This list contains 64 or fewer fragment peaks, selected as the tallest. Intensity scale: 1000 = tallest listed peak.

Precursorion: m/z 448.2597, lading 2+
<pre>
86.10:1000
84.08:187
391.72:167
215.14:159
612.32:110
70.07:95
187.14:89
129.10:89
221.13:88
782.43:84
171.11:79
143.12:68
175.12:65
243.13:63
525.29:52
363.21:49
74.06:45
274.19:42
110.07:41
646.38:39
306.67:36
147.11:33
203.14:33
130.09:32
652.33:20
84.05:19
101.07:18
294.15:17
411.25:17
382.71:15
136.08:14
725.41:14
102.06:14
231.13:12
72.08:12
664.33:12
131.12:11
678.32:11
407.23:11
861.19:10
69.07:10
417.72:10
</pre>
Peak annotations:
* 175.12 = y1 +R
* 274.19 = y2 +V
* 411.25 = y3 +H
* 525.29 = y4 +N
* 612.32 = y5 +S
* 306.67 = y5++
* 725.41 = y6 +L
* 363.21 = y6++
* 782.43 = y7 +G
* 391.72 = y7++
* 171.11 = b2 +IG
* 382.71 = y7-H2O++
* 143.12 = a2
* 72.08 = immonium V
* 86.10 = immonium L/I
* 110.07 = immonium H
Potential peptides:
1. IGLSNHVR: very strong
Mods: none; Taxon: Homo sapiens; Measured neutral mass: 894.505 Da

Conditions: Material from Homo sapiens was analysed. Conditions of this sample: treatment: SP1 motif DNA; method: label-free; digestion: trypsin and LysC. The digestion used trypsin. Precursors were fragmented using HCD.